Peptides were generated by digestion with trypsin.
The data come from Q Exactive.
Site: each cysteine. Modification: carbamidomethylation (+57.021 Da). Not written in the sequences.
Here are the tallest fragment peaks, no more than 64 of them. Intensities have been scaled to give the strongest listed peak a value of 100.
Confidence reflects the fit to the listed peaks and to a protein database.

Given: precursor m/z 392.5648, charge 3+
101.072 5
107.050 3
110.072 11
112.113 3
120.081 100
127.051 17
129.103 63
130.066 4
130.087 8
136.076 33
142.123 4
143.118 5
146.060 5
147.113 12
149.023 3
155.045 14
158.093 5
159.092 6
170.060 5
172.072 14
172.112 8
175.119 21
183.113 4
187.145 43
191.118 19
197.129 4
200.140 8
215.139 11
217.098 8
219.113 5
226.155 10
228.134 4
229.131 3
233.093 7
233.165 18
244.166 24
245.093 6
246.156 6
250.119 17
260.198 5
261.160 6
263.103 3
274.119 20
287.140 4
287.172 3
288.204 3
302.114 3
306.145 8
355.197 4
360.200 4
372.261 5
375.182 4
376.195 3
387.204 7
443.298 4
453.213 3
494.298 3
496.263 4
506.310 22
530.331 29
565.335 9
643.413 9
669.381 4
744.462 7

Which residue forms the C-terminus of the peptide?
It is lysine (K).

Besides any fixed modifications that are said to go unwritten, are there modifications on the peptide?
None.

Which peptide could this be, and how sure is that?
- GNFLTLSAKPK (confidence 99%)

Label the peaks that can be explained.
mz,ion
120.081,imm. F
129.103,y1-H2O
130.087,y1-NH3
147.113,y1
155.045,b2-NH3
172.072,b2
226.155,y2-H2O
244.166,y2
287.172,internal SAK
302.114,b3-NH3
372.261,y3
443.298,y4
494.298,y9-NH3++
530.331,y5
643.413,y6
744.462,y7

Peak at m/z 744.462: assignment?
m/z 744.462 is labelled y7, which refers to the last 7 residues (TLSAKPK), charge 1+.

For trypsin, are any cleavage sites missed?
No site was missed.